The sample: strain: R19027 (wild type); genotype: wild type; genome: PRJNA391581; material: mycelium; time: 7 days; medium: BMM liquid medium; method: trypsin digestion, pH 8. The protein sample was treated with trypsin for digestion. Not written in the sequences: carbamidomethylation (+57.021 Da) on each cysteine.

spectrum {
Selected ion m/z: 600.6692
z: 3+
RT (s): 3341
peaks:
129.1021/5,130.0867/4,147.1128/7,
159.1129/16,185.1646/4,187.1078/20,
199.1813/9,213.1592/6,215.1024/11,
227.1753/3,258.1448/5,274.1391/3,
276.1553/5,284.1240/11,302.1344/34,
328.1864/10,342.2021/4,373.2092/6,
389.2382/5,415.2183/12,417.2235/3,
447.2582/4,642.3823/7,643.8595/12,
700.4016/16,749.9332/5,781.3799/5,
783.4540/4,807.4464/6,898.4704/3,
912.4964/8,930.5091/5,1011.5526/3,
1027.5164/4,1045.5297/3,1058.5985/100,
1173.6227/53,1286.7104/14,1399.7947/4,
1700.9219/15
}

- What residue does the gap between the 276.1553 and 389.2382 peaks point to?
  The gap equals 113.0829 and corresponds to leucine or isoleucine (L/I), which has a residue mass of 113.0841.

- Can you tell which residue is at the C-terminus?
  Lysine, K.

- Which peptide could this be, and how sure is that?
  {"VSDVLIDPYRPGVLEK": 0.99}

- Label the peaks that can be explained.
  129.1021 y1-H2O
130.0867 y1-NH3
147.1128 y1
159.1129 a2
185.1646 internal-VL-CO
187.1078 b2
199.1813 internal-LI-CO
213.1592 internal-VL
215.1024 internal-DV
227.1753 internal-LI
258.1448 y2-H2O
274.1391 a3
276.1553 y2
284.1240 b3-H2O
302.1344 b3
328.1864 internal-DVL
342.2021 internal-LID
389.2382 y3
415.2183 internal-SDVL
417.2235 internal-PYR
642.3823 y6
643.8595 y11++
700.4016 y12++
749.9332 y13++
807.4464 y14++
1058.5985 y9
1173.6227 y10
1286.7104 y11
1399.7947 y12
1700.9219 y15

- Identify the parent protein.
  Alpha-methylacyl-CoA racemase (SMACR_04486, A0A8S8ZUR6), residues 80 to 95.

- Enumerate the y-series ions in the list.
  y1, y2, y3, y6, y9, y10, y11, y12, y13, y14 and y15.

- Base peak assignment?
  The signal at m/z 1058.5985 corresponds to y9, namely the last 9 residues (PYRPGVLEK), charge 1+.

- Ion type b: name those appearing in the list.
  b2 and b3.